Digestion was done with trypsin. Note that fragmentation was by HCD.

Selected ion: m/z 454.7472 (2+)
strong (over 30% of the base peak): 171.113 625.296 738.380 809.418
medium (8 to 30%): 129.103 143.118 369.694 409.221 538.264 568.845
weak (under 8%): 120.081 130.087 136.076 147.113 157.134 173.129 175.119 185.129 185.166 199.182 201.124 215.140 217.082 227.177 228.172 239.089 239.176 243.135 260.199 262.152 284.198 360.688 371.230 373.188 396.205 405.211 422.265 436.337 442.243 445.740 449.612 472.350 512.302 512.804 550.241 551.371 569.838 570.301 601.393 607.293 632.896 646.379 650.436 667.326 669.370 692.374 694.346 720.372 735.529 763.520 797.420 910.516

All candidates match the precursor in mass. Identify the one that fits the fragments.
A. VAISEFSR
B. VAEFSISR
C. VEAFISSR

Candidate A. Counting the matched b and y ions gives 12 for A, 7 for B and 4 for C.

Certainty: confident
Assigned peaks:
m/z 175.12: y1
m/z 262.15: y2
m/z 409.22: y3
m/z 538.26: y4
m/z 625.30: y5
m/z 738.38: y6
m/z 369.69: y6(2+)
m/z 809.42: y7
m/z 405.21: y7(2+)
m/z 171.11: b2
m/z 284.20: b3
m/z 371.23: b4
m/z 720.37: y6-H2O
m/z 360.69: y6-H2O(2+)
m/z 396.21: y7-H2O(2+)
m/z 143.12: a2
m/z 445.74: p-H2O(2+)
m/z 157.13: int. AI-CO
m/z 173.13: int. IS-CO
m/z 185.13: int. AI
m/z 201.12: int. IS
m/z 217.08: int. SE
m/z 120.08: F immonium